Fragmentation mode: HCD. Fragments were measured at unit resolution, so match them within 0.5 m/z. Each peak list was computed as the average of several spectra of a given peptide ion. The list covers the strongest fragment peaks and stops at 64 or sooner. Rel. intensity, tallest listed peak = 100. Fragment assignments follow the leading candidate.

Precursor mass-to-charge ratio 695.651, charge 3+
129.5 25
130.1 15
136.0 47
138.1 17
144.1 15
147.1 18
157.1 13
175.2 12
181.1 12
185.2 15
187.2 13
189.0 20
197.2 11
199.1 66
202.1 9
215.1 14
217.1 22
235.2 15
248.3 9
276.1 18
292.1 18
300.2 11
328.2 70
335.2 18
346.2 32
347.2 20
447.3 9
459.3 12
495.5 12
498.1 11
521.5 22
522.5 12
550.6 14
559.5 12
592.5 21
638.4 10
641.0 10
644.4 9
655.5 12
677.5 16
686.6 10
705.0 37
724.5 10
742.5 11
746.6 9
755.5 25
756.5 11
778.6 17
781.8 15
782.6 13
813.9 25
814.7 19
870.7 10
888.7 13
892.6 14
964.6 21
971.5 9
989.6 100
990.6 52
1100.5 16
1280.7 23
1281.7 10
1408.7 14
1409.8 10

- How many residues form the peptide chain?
  Peptide length = 18 residues.

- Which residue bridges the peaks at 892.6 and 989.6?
  Subtraction gives 97.0, which matches the residue mass of proline (P) (97.1).

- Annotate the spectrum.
  136.0 = immonium Y | 147.1 = y1+ | 199.1 = b2-H2O+ | 217.1 = b2+ | 248.3 = y2+ | 328.2 = b3-H2O+ | 335.2 = y3+ | 346.2 = b3+ | 459.3 = b4+ | 495.5 = y8++ | 559.5 = y9++ | 592.5 = y5+ | 641.0 = y10++ | 705.0 = y12++ | 755.5 = y6+ | 756.5 = y6+ isotope | 778.6 = y13++ | 813.9 = y14++ | 870.7 = y15++ | 892.6 = y7+ | 971.5 = y8-H2O+ | 989.6 = y8+ | 990.6 = y8+ isotope | 1280.7 = y10+ | 1281.7 = y10+ isotope | 1408.7 = y12+ | 1409.8 = y12+ isotope

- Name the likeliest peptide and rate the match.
  DTEIAM[Oxidation]GAYQPHYAWSTK (99%)